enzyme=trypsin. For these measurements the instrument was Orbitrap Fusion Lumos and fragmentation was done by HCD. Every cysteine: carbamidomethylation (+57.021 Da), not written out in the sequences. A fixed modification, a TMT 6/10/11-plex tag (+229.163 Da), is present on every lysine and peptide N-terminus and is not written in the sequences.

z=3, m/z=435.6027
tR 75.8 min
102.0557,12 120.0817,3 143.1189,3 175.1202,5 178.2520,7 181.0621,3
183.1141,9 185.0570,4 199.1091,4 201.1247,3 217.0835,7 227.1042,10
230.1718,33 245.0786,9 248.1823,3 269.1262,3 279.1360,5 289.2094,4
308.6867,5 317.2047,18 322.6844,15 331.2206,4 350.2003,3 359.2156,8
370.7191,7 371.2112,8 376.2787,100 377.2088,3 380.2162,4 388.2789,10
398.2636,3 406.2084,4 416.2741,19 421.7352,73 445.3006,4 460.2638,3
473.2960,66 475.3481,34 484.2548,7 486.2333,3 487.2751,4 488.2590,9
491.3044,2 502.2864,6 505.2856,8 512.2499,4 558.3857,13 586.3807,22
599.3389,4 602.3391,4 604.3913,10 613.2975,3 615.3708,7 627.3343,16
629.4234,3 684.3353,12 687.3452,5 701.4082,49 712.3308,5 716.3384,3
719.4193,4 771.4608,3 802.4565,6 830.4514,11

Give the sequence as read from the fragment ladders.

A neutral mass of 1303.786 Da follows from the precursor at m/z 435.6027 with charge 3+.

y-ion series, C-terminus onward, starting at 19.018 (water plus a proton):
y1 376.2787: +357.2609 = K(+229.16)
y2 475.3481: +99.0694 = V
y3 604.3913: +129.0432 = E
y4 719.4193: +115.0280 = D
Between the last y ion and the whole peptide (MH+): 585.37 = a stretch of undetermined residues

b ladder (N-terminus first), start = proton (1.007):
b1 317.2047: +316.1974 = S with the terminal +229.16
b2 416.2741: +99.0694 = V
b3 473.2960: +57.0219 = G
b4 586.3807: +113.0847 = L/I
b5 701.4082: +115.0275 = D
b6 830.4514: +129.0432 = E
Last b -> MH+ - H2O (whole peptide): 456.33 = a gap consistent with K(+229.16) + V

This spectrum was matched to SVGLDEVK, which has a computed mass of 1303.775 Da. The steps do not tell L from I, so the letters chosen there are not shown by the ladders.

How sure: 0.99
Fragment matches: 102.0557 E immonium, 217.0835 int(DE-CO), 230.1718 whole tag, 245.0786 int(DE), 289.2094 a1, 317.2047 b1, 376.2787 y1, 388.2789 a2, 398.2636 b2-H2O, 416.2741 b2, 445.3006 a3, 473.2960 b3, 475.3481 y2, 558.3857 a4, 586.3807 b4, 604.3913 y3, 701.4082 b5, 719.4193 y4, 802.4565 a6, 830.4514 b6